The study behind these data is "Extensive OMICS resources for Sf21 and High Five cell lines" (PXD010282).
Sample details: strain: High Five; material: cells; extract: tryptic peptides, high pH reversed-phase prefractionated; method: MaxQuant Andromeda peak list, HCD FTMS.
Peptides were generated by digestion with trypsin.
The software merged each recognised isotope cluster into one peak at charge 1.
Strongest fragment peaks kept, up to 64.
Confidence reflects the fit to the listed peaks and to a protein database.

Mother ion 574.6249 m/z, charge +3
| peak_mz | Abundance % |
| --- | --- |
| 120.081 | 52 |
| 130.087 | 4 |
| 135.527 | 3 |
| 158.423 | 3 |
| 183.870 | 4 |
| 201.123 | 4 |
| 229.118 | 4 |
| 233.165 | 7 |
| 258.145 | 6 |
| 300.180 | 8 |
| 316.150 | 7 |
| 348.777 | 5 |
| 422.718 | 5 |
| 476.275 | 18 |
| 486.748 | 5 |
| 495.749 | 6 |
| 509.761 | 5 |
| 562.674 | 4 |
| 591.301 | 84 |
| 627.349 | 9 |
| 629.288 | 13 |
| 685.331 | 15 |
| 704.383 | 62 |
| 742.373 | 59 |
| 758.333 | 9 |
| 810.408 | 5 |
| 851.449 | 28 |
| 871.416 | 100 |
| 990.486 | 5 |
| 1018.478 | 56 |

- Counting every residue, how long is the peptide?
  14 amino acid residues.

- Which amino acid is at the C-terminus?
  The residue is lysine (K).

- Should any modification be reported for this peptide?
  Yes. What should be reported: deamidation on N10.

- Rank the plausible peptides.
    LDRELDEFIN[+0.9840]SLEK [very strong, 99%]

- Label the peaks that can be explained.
  immonium F	120.081
y1-NH3	130.087
a2	201.123
b2	229.118
y2-H2O	258.145
int IN[+0.9840]S	316.150
y4	476.275
y5	591.301
b5	627.349
y6	704.383
b6	742.373
y7	851.449
b7	871.416
a8	990.486
b8	1018.478